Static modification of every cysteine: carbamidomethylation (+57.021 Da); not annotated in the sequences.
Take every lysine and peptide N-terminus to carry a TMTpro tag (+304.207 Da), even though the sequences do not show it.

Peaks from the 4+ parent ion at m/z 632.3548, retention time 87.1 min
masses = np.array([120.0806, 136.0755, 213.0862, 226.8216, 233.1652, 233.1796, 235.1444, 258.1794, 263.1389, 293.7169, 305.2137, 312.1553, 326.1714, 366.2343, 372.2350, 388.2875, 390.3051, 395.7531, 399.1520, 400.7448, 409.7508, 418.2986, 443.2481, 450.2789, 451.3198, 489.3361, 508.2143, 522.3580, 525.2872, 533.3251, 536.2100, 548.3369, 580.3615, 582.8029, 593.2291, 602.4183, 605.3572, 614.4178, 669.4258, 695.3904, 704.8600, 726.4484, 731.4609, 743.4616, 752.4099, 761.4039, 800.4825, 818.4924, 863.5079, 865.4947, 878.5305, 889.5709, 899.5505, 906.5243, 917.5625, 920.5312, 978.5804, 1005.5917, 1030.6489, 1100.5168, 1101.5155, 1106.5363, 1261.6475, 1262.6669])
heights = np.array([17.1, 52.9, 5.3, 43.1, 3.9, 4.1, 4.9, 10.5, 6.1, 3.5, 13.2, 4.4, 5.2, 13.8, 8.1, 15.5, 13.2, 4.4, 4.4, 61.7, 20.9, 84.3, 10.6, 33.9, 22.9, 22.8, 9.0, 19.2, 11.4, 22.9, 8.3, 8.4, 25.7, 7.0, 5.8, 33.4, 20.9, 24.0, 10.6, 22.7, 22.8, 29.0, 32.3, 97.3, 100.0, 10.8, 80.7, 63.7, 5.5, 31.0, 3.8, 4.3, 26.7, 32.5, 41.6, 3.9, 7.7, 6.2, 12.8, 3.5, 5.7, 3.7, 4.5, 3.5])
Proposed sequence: IPVEYVLFPDEGHGFAK
Certainty: confident
Other possibilities: -
Precursor error: +3.4 ppm | Cleavages seen: 15 of 16 | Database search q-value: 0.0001 | Protein match: Dipeptidyl anminopeptidase (Bd2519, Q6MK90) | Location: 601-617 | Measured neutral mass: 2525.390 Da
Fragment annotation:
mz,ion
120.08,F immonium
136.08,Y immonium
213.09,int PD
235.14,int YV-CO
263.14,int YV
305.21,whole tag
326.17,int PVE
390.31,a1
399.15,int PDEG
418.30,b1
451.32,y1
522.36,y2
525.29,y7²⁺
536.21,int PDEGH
582.80,y8²⁺
593.23,int PDEGHG
614.42,b3
669.43,y3
704.86,y10²⁺
726.45,y4
743.46,b4
761.40,y11²⁺
863.51,y5
878.53,a5
906.52,b5
920.53,y6
1005.59,b6
1261.65,y9

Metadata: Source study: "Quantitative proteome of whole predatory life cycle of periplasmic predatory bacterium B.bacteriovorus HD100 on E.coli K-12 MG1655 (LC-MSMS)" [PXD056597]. Source species: Bdellovibrio bacteriovorus HD100. Recorded for this sample: strain: HD100 and K-12 MG1655; material: cell pellet; genotype: wild type; medium: Ca/HEPES buffer. The proteins underwent trypsin digestion. These spectra were measured on Orbitrap Fusion Lumos.